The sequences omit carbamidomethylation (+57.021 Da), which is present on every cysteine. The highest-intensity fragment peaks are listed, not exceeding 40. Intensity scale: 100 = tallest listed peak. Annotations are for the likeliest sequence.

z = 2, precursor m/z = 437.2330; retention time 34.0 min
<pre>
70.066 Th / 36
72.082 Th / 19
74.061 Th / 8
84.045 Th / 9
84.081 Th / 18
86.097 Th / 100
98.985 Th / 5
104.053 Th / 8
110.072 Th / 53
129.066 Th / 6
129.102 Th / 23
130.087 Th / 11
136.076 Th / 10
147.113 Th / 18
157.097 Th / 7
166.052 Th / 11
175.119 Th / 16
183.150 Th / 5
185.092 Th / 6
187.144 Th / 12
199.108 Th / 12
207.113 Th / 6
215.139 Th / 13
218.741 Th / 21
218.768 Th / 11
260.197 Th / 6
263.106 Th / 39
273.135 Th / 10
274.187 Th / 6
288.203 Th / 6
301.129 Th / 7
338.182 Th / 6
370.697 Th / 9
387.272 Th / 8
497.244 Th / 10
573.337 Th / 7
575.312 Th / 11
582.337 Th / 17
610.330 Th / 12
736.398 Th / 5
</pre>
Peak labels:
  72.082 V immonium
  86.097 L/I immonium
  110.072 H immonium
  136.076 Y immonium
  175.119 y1
  273.135 a2
  288.203 y2
  301.129 b2
  387.272 y3
  573.337 y5
  736.398 y6
Suggested sequence: HYADVLR
Reliability: 0.98
Modified residues: none | Chemical formula: C39H60N12O11 | Monoisotopic mass: 872.4505 Da | Precursor mass error: +1.1 ppm | Bonds covered: 5 of 6 | Protein: Kynurenine formamidase (KFase, Q9VMC9) | Residues: 254-260 | Measured neutral mass: 872.451 Da

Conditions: The sample was taken from Drosophila melanogaster. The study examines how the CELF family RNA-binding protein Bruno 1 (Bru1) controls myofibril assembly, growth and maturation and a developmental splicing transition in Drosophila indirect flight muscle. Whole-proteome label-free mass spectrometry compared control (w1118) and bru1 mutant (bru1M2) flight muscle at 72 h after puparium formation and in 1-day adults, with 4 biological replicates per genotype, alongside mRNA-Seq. The sample: material: flight muscle. Proteins were cut into peptides with trypsin. The spectra come from Q Exactive HF, and fragmentation was by HCD.